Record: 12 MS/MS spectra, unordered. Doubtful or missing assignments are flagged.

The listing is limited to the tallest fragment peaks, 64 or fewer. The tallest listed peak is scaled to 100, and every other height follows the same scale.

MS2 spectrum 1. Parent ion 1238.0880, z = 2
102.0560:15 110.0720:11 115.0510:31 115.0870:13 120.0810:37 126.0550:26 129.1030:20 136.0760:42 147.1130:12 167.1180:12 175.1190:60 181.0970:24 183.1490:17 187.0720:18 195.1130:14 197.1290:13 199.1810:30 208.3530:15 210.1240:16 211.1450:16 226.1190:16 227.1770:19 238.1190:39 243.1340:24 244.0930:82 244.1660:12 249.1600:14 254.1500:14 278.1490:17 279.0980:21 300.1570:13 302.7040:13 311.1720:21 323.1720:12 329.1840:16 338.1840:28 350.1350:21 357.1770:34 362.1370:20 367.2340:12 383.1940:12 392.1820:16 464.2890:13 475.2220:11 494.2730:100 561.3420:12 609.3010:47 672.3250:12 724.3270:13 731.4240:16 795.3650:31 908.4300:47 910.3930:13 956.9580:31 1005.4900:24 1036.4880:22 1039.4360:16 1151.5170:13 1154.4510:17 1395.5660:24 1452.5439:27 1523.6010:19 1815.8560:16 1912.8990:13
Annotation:
- 175.1190: y1
- 1036.4880: y11
- 1151.5170: y12
- 1395.5660: y14
- 1815.8560: y18
- 908.4300: y18 2+
- 1912.8990: y19
- 956.9580: y19 2+
- 1005.4900: y20 2+
- 227.1770: b2
- 367.2340: b4-H3PO4
- 464.2890: b5-H3PO4
- 561.3420: b6-H3PO4
- 199.1810: a2
- 102.0560: immonium E
Plausible peptides:
#1 LIGT(ph)PPPPLLEDDGNSMAGSASVR picked at isotope +1: 90%
Calculated monoisotopic mass: 2473.1560 Da; Share of listed intensity explained: 24%; Cleavages seen: 8 of 23; Protein's organism: Neurospora crassa

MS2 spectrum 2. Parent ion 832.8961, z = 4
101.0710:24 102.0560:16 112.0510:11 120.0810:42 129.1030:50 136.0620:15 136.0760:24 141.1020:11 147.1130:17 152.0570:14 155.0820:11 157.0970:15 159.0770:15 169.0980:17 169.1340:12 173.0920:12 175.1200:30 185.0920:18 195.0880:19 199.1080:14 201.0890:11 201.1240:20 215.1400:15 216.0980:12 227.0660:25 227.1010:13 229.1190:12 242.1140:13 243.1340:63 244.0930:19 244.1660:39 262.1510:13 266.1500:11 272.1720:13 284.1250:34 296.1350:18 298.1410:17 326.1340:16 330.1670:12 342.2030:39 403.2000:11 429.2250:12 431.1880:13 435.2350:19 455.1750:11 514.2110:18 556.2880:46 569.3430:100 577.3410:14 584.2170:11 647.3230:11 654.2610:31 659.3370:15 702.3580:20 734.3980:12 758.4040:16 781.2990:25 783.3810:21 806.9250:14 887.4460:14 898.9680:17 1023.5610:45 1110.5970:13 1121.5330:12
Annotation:
- 175.1200: y1
- 262.1510: y2
- 569.3430: y5
- 758.4040: y14 2+
- 806.9250: y15 2+
- 898.9680: y17 2+
- 201.0890: b2
- 284.1250: b3-H2O
- 173.0920: a2
- 216.0980: int. SAG
- 266.1500: int. PPA
- 102.0560: immonium E
- 120.0810: immonium F
- 136.0760: immonium Y
Plausible peptides:
#1 AETFPPAYSAGVSAT(ph)PSPSSESNNSLKPPLSR picked at isotope +2: 15%
#2 AET(ph)FPPAYSAGVSATPSPSSESNNSLKPPLSR picked at isotope +2: 15%
#3 AETFPPAYSAGVS(ph)ATPSPSSESNNSLKPPLSR picked at isotope +2: 10%
#4 AETFPPAY(ph)SAGVSATPSPSSESNNSLKPPLSR picked at isotope +2: 10%
#5 something unlisted: 50%
Localization is not certain.

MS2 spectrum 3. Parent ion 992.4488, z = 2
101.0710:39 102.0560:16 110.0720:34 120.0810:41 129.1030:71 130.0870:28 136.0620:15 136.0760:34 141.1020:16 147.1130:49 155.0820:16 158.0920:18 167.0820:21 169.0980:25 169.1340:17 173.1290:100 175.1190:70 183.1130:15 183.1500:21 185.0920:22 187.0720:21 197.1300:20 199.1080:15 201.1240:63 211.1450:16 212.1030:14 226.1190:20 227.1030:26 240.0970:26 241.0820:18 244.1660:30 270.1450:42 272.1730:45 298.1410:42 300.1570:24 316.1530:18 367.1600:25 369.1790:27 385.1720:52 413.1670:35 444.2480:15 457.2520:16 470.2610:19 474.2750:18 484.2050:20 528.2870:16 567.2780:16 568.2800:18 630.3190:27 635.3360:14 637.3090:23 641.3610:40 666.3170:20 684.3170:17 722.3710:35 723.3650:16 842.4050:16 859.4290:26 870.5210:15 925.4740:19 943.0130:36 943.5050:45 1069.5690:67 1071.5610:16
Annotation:
- 147.1130: y1
- 635.3360: y6
- 722.3710: y7
- 859.4290: y8
- 1069.5690: y10
- 201.1240: b2
- 316.1530: b3
- 129.1030: y1-H2O
- 130.0870: y1-NH3
- 842.4050: y8-NH3
- 183.1130: b2-H2O
- 298.1410: b3-H2O
- 385.1720: b4-H3PO4
- 684.3170: b7-H3PO4
- 173.1290: a2
- 300.1570: int. IDA
- 110.0720: immonium H
Plausible peptides:
#1 SIDS(ph)IDAMPLHSSNTSVK picked at isotope +2: 98%
Calculated monoisotopic mass: 1980.8864 Da; Share of listed intensity explained: 37%; Cleavages seen: 7 of 17; Protein's organism: Neurospora crassa

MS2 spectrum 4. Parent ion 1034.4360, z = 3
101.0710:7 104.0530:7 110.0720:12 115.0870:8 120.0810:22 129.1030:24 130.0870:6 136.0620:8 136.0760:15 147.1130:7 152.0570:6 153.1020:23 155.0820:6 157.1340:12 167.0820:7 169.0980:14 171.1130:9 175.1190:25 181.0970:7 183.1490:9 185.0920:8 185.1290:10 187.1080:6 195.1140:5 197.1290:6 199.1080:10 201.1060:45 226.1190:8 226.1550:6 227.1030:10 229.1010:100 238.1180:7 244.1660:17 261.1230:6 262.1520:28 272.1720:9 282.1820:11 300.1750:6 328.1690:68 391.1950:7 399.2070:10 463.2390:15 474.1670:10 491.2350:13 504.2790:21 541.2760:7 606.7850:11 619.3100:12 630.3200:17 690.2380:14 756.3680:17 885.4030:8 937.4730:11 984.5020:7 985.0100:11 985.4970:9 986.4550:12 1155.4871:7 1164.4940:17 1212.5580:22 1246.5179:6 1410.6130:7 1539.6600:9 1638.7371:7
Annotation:
- 175.1190: y1
- 262.1520: y2
- 391.1950: y3
- 504.2790: y4
- 619.3100: y5
- 756.3680: y6
- 885.4030: y7
- 986.4550: y8
- 1212.5580: y10
- 606.7850: y10 2+
- 185.1290: b2
- 282.1820: b3
- 1410.6130: y12-H3PO4
- 1539.6600: y13-H3PO4
- 1638.7371: y14-H3PO4
- 1164.4940: y20-H3PO4 2+
- 157.1340: a2
- 328.1690: int. PMV
- 399.2070: int. APMV
- 474.1670: int. PSC(cam)E
- 491.2350: int. PMVY
- 690.2380: int. PSC(cam)ETD
- 104.0530: immonium M
- 110.0720: immonium H
- 136.0760: immonium Y
Plausible peptides:
#1 IAPMVYPSC(cam)ETDVES(ph)EPETEHDLESR picked at isotope +1: 95%
Calculated monoisotopic mass: 3099.2726 Da; Share of listed intensity explained: 43%; Cleavages seen: 11 of 25; Protein's organism: Neurospora crassa

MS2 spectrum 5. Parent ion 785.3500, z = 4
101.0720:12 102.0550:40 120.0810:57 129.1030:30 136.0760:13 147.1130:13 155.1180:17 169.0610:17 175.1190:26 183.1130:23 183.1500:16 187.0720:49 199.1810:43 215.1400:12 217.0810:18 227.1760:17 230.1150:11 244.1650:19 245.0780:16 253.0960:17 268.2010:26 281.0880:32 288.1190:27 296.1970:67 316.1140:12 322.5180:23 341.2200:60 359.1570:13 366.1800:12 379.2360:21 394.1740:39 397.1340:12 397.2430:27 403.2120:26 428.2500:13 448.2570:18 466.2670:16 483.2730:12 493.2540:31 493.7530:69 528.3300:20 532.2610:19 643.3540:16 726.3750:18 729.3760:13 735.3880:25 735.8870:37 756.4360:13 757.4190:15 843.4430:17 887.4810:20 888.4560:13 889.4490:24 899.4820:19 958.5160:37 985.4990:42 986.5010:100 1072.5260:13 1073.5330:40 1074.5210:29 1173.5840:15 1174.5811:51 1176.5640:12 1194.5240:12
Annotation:
- 147.1130: y1
- 528.3300: y4
- 643.3540: y5
- 756.4360: y6
- 887.4810: y7
- 958.5160: y8
- 757.4190: y13 2+
- 843.4430: y15 2+
- 227.1760: b2
- 129.1030: y1-H2O
- 199.1810: a2
- 101.0720: immonium Q
- 102.0550: immonium E
Plausible peptides:
#1 LLTDAAPS(ph)DDEDEGDLTQNVAMIDRPQK picked at isotope +1: 50%
#2 LLT(ph)DAAPSDDEDEGDLTQNVAMIDRPQK picked at isotope +1: 35%
#3 something unlisted: 15%
Localization is not certain.
Protein's organism: Neurospora crassa

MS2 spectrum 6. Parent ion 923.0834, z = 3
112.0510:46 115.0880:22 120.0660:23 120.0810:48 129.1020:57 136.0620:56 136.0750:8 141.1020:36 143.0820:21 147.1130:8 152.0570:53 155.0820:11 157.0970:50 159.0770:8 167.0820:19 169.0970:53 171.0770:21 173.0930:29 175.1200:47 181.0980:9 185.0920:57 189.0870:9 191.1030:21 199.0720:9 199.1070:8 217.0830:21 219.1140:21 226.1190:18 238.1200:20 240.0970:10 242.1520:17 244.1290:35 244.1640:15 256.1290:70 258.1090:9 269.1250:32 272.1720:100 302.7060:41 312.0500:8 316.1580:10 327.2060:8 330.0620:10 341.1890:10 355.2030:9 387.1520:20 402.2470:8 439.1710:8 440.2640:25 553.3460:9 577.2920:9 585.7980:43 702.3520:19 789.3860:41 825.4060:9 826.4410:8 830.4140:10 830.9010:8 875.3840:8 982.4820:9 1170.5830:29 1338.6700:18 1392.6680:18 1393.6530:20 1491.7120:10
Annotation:
- 175.1200: y1
- 402.2470: y3
- 316.1580: y5 2+
- 702.3520: y6
- 789.3860: y7
- 1170.5830: y11
- 585.7980: y11 2+
- 1338.6700: y13
- 577.2920: y11-NH3 2+
Plausible peptides:
#1 S(ph)ATTASTNGANGASASPAPGNLSANDNIR: 20%
#2 SATT(ph)ASTNGANGASASPAPGNLSANDNIR: 15%
#3 SATTAS(ph)TNGANGASASPAPGNLSANDNIR: 15%
#4 SAT(ph)TASTNGANGASASPAPGNLSANDNIR: 15%
#5 something unlisted: 35%
Localization is not certain.

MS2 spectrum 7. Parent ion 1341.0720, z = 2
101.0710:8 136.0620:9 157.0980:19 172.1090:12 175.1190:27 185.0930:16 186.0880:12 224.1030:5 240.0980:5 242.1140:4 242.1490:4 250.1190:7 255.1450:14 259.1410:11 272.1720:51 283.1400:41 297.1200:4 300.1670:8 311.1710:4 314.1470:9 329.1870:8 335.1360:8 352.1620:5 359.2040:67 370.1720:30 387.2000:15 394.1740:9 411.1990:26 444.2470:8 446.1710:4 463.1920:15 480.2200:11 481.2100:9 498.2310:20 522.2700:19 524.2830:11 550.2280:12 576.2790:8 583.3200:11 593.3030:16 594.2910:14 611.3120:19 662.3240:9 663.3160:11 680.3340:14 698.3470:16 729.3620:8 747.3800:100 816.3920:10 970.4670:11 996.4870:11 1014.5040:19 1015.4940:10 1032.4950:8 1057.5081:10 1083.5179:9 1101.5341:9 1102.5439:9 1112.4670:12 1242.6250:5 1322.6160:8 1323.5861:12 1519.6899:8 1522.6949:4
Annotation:
- 175.1190: y1
- 272.1720: y2
- 359.2040: y3
- 522.2700: y4
- 747.3800: y6
- 185.0930: b2
- 242.1140: b3
- 370.1720: b4
- 498.2310: b5
- 611.3120: b6
- 698.3470: b7
- 255.1450: y2-NH3
- 729.3620: y6-H2O
- 1014.5040: y9-H3PO4
- 1101.5341: y10-H3PO4
- 224.1030: b3-H2O
- 352.1620: b4-H2O
- 480.2200: b5-H2O
- 593.3030: b6-H2O
- 594.2910: b6-NH3
- 680.3340: b7-H2O
- 157.0980: a2
- 583.3200: a6
- 186.0880: int. GQ
- 242.1490: int. QL
- 283.1400: int. PGQ
- 314.1470: int. GQQ
- 411.1990: int. PGQQ
- 524.2830: int. PGQQL
- 101.0710: immonium Q
- 1102.5439: y10-H3PO4 iso1
Plausible peptides:
#1 SPGQQLSPTS(ph)PTGYSPTS(ph)PQYSPR picked at isotope +1: 50%
#2 SPGQQLSPTSPT(ph)GYSPTS(ph)PQYSPR picked at isotope +1: 15%
#3 SPGQQLSPT(ph)SPTGYSPTS(ph)PQYSPR picked at isotope +1: 10%
#4 SPGQQLSPTSPTGYS(ph)PTS(ph)PQYSPR picked at isotope +1: 10%
#5 something unlisted: 15%
Localization is not certain.
Protein's organism: Neurospora crassa

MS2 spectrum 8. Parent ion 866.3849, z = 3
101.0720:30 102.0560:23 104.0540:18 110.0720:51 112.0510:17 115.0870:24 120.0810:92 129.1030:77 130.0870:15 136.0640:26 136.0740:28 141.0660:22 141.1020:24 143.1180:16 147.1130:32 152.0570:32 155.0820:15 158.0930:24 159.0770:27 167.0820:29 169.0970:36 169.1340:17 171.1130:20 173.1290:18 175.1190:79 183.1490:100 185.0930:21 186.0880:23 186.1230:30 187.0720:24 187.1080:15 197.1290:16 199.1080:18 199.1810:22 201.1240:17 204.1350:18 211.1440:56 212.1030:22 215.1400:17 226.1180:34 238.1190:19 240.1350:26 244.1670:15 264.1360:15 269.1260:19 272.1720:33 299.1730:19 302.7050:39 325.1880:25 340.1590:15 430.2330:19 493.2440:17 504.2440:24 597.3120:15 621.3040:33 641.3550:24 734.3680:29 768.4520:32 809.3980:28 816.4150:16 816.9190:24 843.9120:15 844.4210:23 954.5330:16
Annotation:
- 147.1130: y1
- 204.1350: y2
- 504.2440: y6
- 809.3980: y9
- 187.0720: b2
- 129.1030: y1-H2O
- 130.0870: y1-NH3
- 186.1230: y2-H2O
- 187.1080: y2-NH3
- 493.2440: b5-H2O
- 159.0770: a2
- 102.0560: immonium E
- 110.0720: immonium H
Plausible peptides:
#1 GEPLNTNGVNGEHLSTS(ph)PAHGGADGK picked at isotope +1: 30%
#2 GEPLNTNGVNGEHLS(ph)TSPAHGGADGK picked at isotope +1: 15%
#3 GEPLNTNGVNGEHLST(ph)SPAHGGADGK picked at isotope +1: 10%
#4 something unlisted: 45%
Localization is not certain.

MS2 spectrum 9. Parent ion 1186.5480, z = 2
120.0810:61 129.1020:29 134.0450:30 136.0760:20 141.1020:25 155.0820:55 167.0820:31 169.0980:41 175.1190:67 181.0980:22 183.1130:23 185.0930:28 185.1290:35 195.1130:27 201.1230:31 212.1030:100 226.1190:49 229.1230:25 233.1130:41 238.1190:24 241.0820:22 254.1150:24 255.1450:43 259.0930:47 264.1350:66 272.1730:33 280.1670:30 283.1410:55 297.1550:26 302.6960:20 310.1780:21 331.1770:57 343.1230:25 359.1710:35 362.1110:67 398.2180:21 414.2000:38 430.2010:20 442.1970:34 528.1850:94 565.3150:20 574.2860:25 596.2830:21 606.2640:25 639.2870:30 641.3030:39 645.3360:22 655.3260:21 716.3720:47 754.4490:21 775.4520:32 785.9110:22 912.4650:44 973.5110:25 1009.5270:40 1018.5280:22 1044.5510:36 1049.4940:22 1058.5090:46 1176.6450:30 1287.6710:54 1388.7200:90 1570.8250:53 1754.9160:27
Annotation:
- 175.1190: y1
- 565.3150: y4
- 775.4520: y6
- 1176.6450: y10
- 1388.7200: y12
- 1009.5270: y19 2+
- 343.1230: b4-H3PO4
- 442.1970: b5-H3PO4
- 136.0760: immonium Y
Plausible peptides:
#1 S(ph)GESVGTGEVPDSLNSPIYQVR picked at isotope +1: 45%
#2 SGES(ph)VGTGEVPDSLNSPIYQVR picked at isotope +1: 35%
#3 SGESVGT(ph)GEVPDSLNSPIYQVR picked at isotope +1: 5%
Localization is not certain.
Protein's organism: Neurospora crassa

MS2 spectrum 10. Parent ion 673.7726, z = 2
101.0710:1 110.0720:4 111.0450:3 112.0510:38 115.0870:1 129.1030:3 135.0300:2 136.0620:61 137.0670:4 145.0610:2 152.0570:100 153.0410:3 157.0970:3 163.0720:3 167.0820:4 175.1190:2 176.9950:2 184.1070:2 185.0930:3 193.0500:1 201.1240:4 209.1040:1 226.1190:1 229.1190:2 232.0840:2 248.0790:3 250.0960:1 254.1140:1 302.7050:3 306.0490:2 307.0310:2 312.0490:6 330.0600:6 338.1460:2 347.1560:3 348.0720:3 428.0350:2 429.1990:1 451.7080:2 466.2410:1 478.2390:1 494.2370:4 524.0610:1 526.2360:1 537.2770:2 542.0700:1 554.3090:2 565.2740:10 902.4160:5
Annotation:
- 163.0720: y2
- 347.1560: y4
- 229.1190: b2
- 494.2370: b4
- 565.2740: b5
- 145.0610: y2-H2O
- 902.4160: b9-H3PO4
- 451.7080: b9-H3PO4 2+
- 201.1240: a2
- 466.2410: a4
- 537.2770: a5
- 101.0710: immonium Q
- 110.0720: immonium H
Plausible peptides:
#1 DIQHAPGS(ph)NPSSG: 80%
#2 something unlisted: 20%

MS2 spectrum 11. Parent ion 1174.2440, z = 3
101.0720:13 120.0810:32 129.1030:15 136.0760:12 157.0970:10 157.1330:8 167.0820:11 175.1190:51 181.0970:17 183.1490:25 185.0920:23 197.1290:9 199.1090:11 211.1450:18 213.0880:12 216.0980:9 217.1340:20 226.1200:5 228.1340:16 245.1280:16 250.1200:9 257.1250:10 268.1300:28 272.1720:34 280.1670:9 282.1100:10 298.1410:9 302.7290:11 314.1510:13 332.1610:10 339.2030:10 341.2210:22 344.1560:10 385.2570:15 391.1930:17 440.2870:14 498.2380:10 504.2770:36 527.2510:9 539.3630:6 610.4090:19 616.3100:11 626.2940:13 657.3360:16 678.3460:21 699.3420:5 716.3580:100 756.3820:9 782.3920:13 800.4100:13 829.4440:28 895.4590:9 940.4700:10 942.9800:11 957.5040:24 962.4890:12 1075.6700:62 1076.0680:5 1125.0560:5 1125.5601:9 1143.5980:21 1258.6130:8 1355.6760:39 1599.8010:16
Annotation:
- 175.1190: y1
- 391.1930: y3
- 504.2770: y4
- 716.3580: y6
- 829.4440: y7
- 957.5040: y8
- 1143.5980: y10
- 1258.6130: y11
- 1355.6760: y12
- 678.3460: y12 2+
- 1599.8010: y14
- 800.4100: y14 2+
- 942.9800: y17 2+
- 699.3420: y6-NH3
- 940.4700: y8-NH3
- 185.0920: b2-H3PO4
- 129.1030: int. GV-CO
- 157.0970: int. GV
- 181.0970: int. PT-H2O
- 183.1490: int. PL-CO
- 199.1090: int. PT
- 211.1450: int. PL
- 213.0880: int. PD
- 216.0980: int. SQ
- 217.1340: int. PF-CO
- 226.1200: int. QP
- 228.1340: int. VQ
- 245.1280: int. PF
- 257.1250: int. QQ
- 314.1510: int. PSF-H2O
- 332.1610: int. PSF
- 339.2030: int. QPL
- 341.2210: int. VQL
- 344.1560: int. SQQ
- 101.0720: immonium Q
- 120.0810: immonium F
Plausible peptides:
#1 TT(ph)PSFGAGVLASQQPLPTSPFPDSVQLPDITDR picked at isotope +1: 70%
#2 T(ph)TPSFGAGVLASQQPLPTSPFPDSVQLPDITDR picked at isotope +1: 15%
#3 something unlisted: 15%
Localization is not certain.

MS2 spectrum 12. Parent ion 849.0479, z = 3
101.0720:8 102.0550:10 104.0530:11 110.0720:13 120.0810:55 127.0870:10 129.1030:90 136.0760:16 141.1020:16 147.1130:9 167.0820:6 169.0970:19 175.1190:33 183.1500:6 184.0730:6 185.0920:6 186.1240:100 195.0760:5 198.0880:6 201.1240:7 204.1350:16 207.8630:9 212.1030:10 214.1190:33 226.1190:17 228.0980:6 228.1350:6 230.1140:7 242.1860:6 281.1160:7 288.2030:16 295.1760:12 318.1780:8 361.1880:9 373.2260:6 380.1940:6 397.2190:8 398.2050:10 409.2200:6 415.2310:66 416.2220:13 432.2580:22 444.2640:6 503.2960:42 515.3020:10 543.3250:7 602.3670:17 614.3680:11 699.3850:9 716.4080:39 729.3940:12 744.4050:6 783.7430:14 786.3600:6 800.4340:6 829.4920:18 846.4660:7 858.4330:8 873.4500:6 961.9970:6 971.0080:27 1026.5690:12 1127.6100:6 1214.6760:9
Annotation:
- 175.1190: y1
- 288.2030: y2
- 432.2580: y4
- 503.2960: y5
- 602.3670: y6
- 716.4080: y7
- 829.4920: y8
- 214.1190: b2
- 361.1880: b3
- 786.3600: b7
- 415.2310: y4-NH3
- 699.3850: y7-NH3
- 1026.5690: y11-H3PO4
- 1127.6100: y12-H3PO4
- 186.1240: a2
- 201.1240: int. SI
- 228.1350: int. LN
- 104.0530: immonium M
- 110.0720: immonium H
- 120.0810: immonium F
Plausible peptides:
#1 NVFSSNHGGNSMSTGS(ph)ALNVAGSIR picked at isotope +1: 85%
#2 NVFSSNHGGNSMST(ph)GSALNVAGSIR picked at isotope +1: 5%
Localization is not certain.
Calculated monoisotopic mass: 2543.1224 Da; Share of listed intensity explained: 51%; Cleavages seen: 10 of 24; Protein's organism: Neurospora crassa

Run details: Sample from Neurospora crassa. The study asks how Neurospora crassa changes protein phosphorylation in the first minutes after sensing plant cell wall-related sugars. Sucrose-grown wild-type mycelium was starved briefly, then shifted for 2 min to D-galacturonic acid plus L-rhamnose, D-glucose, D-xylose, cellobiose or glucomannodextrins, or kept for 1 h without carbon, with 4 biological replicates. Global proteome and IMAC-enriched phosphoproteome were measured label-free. Protease: trypsin. Spectra from Q Exactive.